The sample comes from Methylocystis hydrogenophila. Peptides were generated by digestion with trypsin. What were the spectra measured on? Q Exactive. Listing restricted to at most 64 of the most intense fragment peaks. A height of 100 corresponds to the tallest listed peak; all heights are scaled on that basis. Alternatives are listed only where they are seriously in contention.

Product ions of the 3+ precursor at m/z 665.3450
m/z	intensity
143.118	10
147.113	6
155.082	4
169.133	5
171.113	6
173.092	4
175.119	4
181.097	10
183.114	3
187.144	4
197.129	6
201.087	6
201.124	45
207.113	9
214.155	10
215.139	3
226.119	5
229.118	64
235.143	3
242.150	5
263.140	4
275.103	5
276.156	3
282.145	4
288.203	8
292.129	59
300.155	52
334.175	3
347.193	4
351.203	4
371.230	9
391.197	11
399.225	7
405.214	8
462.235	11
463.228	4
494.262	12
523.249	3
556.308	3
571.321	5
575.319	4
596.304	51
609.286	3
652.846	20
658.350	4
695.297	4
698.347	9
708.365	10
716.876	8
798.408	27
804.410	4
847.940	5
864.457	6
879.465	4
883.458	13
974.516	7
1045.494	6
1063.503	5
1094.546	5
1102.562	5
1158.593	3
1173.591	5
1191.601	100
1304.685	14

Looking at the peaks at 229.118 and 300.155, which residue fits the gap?
They sit 71.037 apart, and that matches alanine (A) (residue mass 71.037).

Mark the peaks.
y1 147.113
y2 276.156
y3 347.193
y4 494.262
y5 609.286
y7 864.457
y9 1094.546
y10 1191.601
y10++ 596.304
y11 1304.685
y11++ 652.846
y12++ 716.876
y13++ 798.408
y14++ 847.940
y15++ 883.458
b2 229.118
b3 300.155
b4 399.225
y10-H2O 1173.591
y12-NH3++ 708.365
b3-H2O 282.145
a2 201.124
a4 371.230
int. AV-CO 143.118
int. AV 171.113
int. EA-CO 173.092
int. EA 201.087
int. QI-CO 214.155
int. VY-CO 235.143
int. QI 242.150
int. VY 263.140
int. YQ 292.129
int. AVY 334.175
int. VYQ 391.197
int. YQI 405.214
int. AVYQ 462.235
int. PTEVRD 698.347

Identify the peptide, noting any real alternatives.
VEAVYQIPTEVRDFAEK - secure

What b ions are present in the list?
b2, b3 and b4.

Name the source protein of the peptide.
Phasin (F7D13_12305, A0ABX6EJ18, Methylocystis rosea), residues 2 to 18; it is shared, with other genes numbering 1.

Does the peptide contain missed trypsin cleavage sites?
1 in total, after R12.